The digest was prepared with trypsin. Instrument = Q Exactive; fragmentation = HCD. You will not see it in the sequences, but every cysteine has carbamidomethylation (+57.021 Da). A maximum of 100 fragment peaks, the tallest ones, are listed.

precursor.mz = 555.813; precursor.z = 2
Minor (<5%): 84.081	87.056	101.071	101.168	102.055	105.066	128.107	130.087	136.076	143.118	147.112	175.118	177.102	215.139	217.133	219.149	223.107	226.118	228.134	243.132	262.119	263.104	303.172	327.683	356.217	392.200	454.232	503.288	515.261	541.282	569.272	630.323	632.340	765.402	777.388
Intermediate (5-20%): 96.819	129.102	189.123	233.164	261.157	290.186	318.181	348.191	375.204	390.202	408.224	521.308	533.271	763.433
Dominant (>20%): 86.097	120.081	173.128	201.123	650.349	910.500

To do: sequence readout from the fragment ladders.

For the precursor at m/z 555.813 in charge state 2+, the neutral mass is 1109.611 Da.

The y series goes from the C-terminus, and its starting value is water plus a proton (19.018):
y1 147.112: +128.094 = K
y2 261.157: +114.045 = N
y3 408.224: +147.067 = F
y4 521.308: +113.084 = L/I
y5 650.349: +129.041 = E
y6 763.433: +113.084 = L/I
y7 910.500: +147.067 = F
Subtracting the last y ion from MH+: 200.12 = a gap consistent with L/I + S, or T + V

The b ions, taken from the N-terminus, build up from a proton (1.007):
b2 201.123: +200.116 = a gap consistent with L/I + S, or T + V
b3 348.191: +147.068 = F

Result: (200.116 Da)FLELFNK, incomplete where a mass is shown. Leu and Ile weigh the same, so both are written L.

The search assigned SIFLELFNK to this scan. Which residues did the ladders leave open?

SI weighs 200.116, for the gap of 200.116.
The whole peptide comes to 1109.612 Da, against 1109.611 measured.

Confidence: very high
Assigned peaks: y1 147.112; y2 261.157; y3 408.224; y4 521.308; y5 650.349; y6 763.433; y7 910.500; b2 201.123; b3 348.191; y1-H2O 129.102; y1-NH3 130.087; y5-H2O 632.340; y8-H2O++ 503.288; a2 173.128; int(LE-CO) 215.139; int(LE) 243.132; int(FN) 262.119; int(LEL) 356.217; int(LFN) 375.204; int(FLE) 390.202; K-NH3 immonium 84.081; L/I immonium 86.097; N immonium 87.056; E immonium 102.055; F immonium 120.081